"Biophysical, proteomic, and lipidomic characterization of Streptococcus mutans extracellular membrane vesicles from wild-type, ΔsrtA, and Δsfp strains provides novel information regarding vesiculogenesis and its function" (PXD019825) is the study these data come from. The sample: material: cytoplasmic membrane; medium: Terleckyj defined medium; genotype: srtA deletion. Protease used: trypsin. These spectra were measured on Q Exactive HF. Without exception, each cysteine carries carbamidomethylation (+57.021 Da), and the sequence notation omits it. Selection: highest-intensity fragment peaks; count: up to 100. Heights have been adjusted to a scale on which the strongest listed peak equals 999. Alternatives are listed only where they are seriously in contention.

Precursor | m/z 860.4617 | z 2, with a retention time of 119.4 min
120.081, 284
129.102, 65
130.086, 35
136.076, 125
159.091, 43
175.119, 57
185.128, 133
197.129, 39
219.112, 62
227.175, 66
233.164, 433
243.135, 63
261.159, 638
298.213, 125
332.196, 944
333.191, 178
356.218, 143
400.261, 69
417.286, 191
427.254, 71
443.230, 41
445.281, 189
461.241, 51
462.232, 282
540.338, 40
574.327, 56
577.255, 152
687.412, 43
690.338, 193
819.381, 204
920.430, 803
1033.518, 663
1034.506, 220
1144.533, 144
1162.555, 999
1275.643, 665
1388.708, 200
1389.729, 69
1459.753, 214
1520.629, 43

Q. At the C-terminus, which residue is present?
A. Arginine (R)

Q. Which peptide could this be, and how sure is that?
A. LFALLEITELDESAR
Probability correct: 99%

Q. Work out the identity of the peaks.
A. 175.119 = y1+; 333.191 = y3+; 462.232 = y4+; 577.255 = y5+; 690.338 = y6+; 819.381 = y7+; 920.430 = y8+; 1033.518 = y9+; 1162.555 = y10+; 1275.643 = y11+; 1388.708 = y12+; 1459.753 = y13+; 261.159 = b2+; 332.196 = b3+; 445.281 = b4+; 687.412 = b6+; 1144.533 = y10-H2O+; 233.164 = a2+; 417.286 = a4+; 185.128 = internal AL; 219.112 = internal FA; 227.175 = internal LL; 243.135 = internal LE; 298.213 = internal ALL; 356.218 = internal LLE; 427.254 = internal ALLE; 120.081 = immonium F

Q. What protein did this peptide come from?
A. RNA-binding transcriptional accessory protein (IGS65_004305, A0AAX1K4J3), residues 561 to 575.

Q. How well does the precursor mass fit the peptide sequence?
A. m/z (calc) = 860.4618; error = -0.1 ppm.

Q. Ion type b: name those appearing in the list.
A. b2, b3, b4 and b6.